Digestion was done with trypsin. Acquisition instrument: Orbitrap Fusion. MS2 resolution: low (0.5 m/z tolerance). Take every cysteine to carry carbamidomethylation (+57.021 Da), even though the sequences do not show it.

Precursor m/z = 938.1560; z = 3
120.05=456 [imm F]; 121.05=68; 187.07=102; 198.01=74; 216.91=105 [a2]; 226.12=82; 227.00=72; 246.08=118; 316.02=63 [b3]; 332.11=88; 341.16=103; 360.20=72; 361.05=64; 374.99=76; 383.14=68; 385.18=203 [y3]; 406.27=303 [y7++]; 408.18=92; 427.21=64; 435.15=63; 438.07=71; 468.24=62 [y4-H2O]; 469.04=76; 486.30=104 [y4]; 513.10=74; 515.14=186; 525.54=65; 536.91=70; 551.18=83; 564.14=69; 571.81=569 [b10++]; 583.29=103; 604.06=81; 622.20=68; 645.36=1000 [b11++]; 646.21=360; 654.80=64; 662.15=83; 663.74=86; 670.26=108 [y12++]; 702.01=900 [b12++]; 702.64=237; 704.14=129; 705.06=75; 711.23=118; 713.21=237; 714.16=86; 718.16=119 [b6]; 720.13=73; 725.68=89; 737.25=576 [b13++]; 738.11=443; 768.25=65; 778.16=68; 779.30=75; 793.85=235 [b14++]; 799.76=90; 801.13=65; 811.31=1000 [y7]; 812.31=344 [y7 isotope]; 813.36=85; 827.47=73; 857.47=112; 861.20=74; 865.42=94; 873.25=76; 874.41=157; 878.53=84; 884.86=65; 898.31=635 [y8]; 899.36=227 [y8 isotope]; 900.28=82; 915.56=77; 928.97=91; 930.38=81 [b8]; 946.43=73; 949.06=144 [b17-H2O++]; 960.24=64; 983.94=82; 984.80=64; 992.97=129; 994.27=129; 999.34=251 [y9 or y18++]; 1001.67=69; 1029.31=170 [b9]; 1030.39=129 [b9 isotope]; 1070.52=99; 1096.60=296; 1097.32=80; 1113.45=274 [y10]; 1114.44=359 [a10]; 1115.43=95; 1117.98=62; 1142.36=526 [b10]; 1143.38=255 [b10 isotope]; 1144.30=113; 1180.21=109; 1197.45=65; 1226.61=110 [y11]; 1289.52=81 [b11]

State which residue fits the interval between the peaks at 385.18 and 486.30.
Taking the difference yields 101.12, in agreement with threonine (T), residue mass 101.05.

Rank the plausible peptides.
FPAQNCPDVLFLALLNTSPPMTPLR - firm, 98%